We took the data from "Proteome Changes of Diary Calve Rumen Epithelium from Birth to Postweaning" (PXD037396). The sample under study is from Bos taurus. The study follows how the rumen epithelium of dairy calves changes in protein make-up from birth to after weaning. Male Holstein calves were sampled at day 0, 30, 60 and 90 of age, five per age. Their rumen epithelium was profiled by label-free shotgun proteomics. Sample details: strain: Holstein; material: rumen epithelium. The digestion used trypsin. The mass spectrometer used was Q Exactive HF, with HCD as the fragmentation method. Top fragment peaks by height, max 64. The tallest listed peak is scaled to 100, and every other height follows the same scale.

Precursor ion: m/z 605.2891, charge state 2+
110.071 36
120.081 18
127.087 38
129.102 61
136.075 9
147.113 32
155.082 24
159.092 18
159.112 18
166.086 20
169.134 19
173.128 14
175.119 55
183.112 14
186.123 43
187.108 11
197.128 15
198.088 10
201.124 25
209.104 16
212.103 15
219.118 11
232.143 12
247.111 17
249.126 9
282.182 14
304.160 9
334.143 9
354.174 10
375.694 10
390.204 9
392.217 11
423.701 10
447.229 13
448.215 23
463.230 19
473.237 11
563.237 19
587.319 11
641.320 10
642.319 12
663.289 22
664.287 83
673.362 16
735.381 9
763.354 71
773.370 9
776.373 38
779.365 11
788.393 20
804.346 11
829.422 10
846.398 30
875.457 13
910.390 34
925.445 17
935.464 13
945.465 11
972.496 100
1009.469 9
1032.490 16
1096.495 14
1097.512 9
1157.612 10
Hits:
- ISVM(+15.99)VTDSEGR: 99%
Modified residues: oxidation on M4 | Share of listed intensity explained: 35% | Backbone bonds with an ion: 9 of 10 | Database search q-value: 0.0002 | Protein: Desmoglein 3 (DSG3, E1BM91) | Location: 564-574 | Species: Bos taurus | Neutral mass: 1208.564 Da | Order taken from the database: S8-E9
Assignments: 173.128 [a2], 175.119 [y1], 183.112 [b2-18], 201.124 [b2], 232.143 [y2], 282.182 [b3-18], 334.143 [int(SVM(+15.99))], 447.229 [b4], 448.215 [y4], 563.237 [y5], 664.287 [y6], 763.354 [y7], 846.398 [y8-64], 910.390 [y8], 945.465 [y9-64], 1009.469 [y9], 1032.490 [y10-64], 1096.495 [y10]
Further peaks fit a co-eluting peptide: GPGSAVGEGKPVLTEEER (3+, m/z 604.64): 155.082 [b2], 212.103 [b3], 304.160 [y2], 776.373 [y6], 972.496 [y8], 1157.612 [y10]